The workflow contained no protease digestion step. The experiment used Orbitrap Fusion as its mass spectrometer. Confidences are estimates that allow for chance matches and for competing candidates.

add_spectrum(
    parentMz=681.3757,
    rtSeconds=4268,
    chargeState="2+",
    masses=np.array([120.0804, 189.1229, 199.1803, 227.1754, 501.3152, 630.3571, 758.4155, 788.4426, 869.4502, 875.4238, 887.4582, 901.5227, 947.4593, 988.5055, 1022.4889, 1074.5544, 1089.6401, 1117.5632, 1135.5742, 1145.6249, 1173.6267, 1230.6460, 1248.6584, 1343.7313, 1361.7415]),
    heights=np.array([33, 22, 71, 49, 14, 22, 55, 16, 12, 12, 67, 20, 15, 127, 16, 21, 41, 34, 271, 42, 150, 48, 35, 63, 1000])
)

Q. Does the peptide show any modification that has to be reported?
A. No, none.

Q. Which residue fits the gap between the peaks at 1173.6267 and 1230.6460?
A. The step is 57.0193; glycine (G) has residue mass 57.0215 and matches it.

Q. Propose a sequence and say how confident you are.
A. ILFTEQERGVGI [0.99]

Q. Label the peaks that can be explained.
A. 120.0804 = imm F; 189.1229 = y2; 199.1803 = a2; 227.1754 = b2; 501.3152 = y5; 630.3571 = y6; 758.4155 = y7; 869.4502 = y8-H2O; 887.4582 = y8; 988.5055 = y9; 1074.5544 = b9; 1117.5632 = y10-H2O; 1135.5742 = y10; 1145.6249 = a10; 1173.6267 = b10; 1230.6460 = b11; 1248.6584 = y11; 1361.7415 = precursor

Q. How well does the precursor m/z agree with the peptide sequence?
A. Calc. m/z 681.3748, error +1.3 ppm.

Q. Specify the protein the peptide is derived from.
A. 116 kDa U5 small nuclear ribonucleoprotein component (EFTUD2, Q15029), residues 170 to 181.

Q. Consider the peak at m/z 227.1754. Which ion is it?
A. mz=227.1754; ion=b2; description=the first 2 residues (IL), charge 1+

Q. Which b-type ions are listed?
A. b2, b9, b10 and b11.